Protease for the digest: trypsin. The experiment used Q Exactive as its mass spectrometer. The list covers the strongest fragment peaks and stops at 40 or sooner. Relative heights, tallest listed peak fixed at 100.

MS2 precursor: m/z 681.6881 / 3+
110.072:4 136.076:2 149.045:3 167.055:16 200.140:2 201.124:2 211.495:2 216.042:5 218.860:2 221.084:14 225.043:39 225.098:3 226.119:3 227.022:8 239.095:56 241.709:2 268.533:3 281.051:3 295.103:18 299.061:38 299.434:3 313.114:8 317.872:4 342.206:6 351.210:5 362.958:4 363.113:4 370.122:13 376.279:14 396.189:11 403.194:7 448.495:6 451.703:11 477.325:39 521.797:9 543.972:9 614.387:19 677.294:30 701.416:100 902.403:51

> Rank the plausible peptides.
[TMT6plex]-FY[Phospho]GPQVNNISHTK[TMT6plex]
Certainty: high
Runners-up: n/a

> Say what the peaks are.
ion	m/z
immonium H	110.072
immonium Y	136.076
internal IS	201.124
immonium Y(ph)	216.042
internal SH	225.098
internal PQ	226.119
y4-H2O(2+)	342.206
y4(2+)	351.210
y1	376.279
y2	477.325
y7(2+)	521.797
y3	614.387
b3	677.294
y4	701.416
b5	902.403

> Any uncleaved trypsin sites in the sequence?
No.

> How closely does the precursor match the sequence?
The calculated value is m/z 681.6870, and the resulting error is +1.6 ppm.